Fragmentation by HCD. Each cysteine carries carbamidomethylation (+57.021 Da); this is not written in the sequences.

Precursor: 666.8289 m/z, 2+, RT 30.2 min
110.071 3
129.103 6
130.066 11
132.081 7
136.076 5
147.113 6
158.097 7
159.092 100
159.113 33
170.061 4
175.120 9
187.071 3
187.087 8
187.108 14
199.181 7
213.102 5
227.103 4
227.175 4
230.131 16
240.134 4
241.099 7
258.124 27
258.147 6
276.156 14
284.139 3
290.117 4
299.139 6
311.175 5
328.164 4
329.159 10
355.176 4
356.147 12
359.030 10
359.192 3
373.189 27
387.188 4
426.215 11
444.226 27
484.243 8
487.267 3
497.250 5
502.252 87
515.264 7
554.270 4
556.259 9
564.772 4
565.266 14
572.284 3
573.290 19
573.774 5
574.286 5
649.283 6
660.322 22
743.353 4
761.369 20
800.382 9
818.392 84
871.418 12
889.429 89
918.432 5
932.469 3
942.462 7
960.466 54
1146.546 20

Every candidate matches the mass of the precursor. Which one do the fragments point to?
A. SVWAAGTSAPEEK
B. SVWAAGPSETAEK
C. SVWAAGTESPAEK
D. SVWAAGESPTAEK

Answer: A

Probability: 0.99
Matched peaks: 159.09 -> imm. W, 889.43 -> y9, 502.25 -> y4, 818.39 -> y8, 960.47 -> y10, 159.11 -> a2, 258.12 -> internal WA, 373.19 -> b3, 444.23 -> b4, 660.32 -> y6, 761.37 -> y7, 1146.55 -> y11, 573.29 -> y5, 230.13 -> internal WA-CO, 187.11 -> b2, 565.27 -> y11-NH3 2+, 276.16 -> y2, 356.15 -> internal PEE, 871.42 -> y9-H2O, 426.22 -> b4-H2O, 329.16 -> internal WAA, 800.38 -> y8-H2O, 556.26 -> y5-NH3, 484.24 -> y4-H2O, 942.46 -> y10-H2O, 515.26 -> b5, 129.10 -> y1-H2O, 258.15 -> y2-H2O, 147.11 -> y1, 573.77 -> y11 2+, 497.25 -> b5-H2O, 227.10 -> internal PE, 743.35 -> y7-H2O, 564.77 -> y11-H2O 2+, 355.18 -> b3-H2O, 554.27 -> b6-H2O, 387.19 -> y3-H2O, 572.28 -> b6, 487.27 -> a5